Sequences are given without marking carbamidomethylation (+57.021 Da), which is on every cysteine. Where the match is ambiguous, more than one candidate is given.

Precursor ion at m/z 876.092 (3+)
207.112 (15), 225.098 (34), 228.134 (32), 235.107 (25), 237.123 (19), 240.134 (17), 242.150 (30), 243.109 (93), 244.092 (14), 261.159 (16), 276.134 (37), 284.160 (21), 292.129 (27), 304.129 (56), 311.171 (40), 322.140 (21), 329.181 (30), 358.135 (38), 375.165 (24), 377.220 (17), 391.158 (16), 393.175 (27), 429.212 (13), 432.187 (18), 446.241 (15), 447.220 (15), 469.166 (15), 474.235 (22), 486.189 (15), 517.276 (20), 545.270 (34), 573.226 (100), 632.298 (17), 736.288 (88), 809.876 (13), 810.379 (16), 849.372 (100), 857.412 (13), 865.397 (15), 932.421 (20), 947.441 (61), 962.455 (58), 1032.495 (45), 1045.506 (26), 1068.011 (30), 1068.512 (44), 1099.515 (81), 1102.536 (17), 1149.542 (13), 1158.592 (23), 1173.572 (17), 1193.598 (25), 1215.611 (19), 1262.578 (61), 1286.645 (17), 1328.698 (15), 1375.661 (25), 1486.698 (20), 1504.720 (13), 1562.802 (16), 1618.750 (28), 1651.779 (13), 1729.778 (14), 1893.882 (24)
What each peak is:
- 243.109: y2
- 358.135: y3
- 486.189: y4
- 573.226: y5
- 736.288: y6
- 849.372: y7
- 962.455: y8
- 1099.515: y9
- 1262.578: y10
- 1375.661: y11
- 1618.750: y13
- 809.876: y13(2+)
- 1893.882: y15
- 947.441: y15(2+)
- 1032.495: y17(2+)
- 1068.011: y18(2+)
- 1149.542: y19(2+)
- 228.134: b3
- 329.181: b4
- 225.098: y2-18
- 469.166: y4-17
- 1486.698: y12-17
- 1729.778: y14-17
- 865.397: y14-17(2+)
- 311.171: b4-18
- 474.235: b5-18
- 545.270: b6-18
- 207.112: internal YA-28
- 235.107: internal YA
- 242.150: internal QL
- 244.092: internal QD
- 261.159: internal IF
- 276.134: internal FQ
- 292.129: internal YAG
- 304.129: internal GTY-18
- 322.140: internal GTY
- 391.158: internal FQD
- 393.175: internal GTYA
- 446.241: internal GIFQ
- 810.379: y13(2+) M+1
- 1068.512: y18(2+) M+1
Candidate: AVGTYAGIFQDQLYHILYSQDSH
Conf.: secure, 99%
Elemental formula: C120H172N30O37 | Calculated mass: 2625.2500 Da | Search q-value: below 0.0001 | Residues whose order the peaks leave open: A1-G3, G7-I8, F9-Q10, D11-Q12, S22-H23

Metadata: Organism of origin: Danio rerio. The sample: material: whole brain homogenate. The digesting enzyme was trypsin. Instrument | Q Exactive.